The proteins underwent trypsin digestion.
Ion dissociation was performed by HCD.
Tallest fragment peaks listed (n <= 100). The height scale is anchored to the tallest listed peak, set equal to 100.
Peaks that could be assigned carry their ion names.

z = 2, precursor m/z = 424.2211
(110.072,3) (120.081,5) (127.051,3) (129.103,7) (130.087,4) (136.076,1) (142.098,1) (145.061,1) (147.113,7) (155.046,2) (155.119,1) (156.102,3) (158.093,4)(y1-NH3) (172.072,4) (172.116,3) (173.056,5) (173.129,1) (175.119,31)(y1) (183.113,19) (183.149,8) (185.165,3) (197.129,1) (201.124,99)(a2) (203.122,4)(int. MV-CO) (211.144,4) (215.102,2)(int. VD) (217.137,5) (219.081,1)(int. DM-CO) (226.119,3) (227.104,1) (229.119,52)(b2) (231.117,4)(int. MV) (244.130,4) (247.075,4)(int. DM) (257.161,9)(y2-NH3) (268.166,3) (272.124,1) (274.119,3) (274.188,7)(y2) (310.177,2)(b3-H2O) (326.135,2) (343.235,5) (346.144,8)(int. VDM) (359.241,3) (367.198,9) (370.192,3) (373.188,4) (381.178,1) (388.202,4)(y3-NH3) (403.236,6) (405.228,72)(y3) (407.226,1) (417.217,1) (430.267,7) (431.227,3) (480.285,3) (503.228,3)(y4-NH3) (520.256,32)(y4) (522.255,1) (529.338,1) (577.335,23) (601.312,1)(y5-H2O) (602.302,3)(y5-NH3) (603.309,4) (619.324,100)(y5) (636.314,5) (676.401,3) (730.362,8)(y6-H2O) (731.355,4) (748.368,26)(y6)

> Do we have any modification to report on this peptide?
None.

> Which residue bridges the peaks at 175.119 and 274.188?
They sit 99.069 apart, and that matches valine (V) (residue mass 99.068).

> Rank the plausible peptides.
VEVDMVR
Confidence in the match: very high, 99%

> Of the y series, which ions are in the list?
y1, y2, y3, y4, y5 and y6.

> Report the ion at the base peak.
The ion y5 gives the peak at m/z 619.324; it corresponds to the last 5 residues (VDMVR), charge 1+.

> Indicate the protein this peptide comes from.
GPI-anchor transamidase component PIGS (PIGS, Q96S52), residues 378 to 384.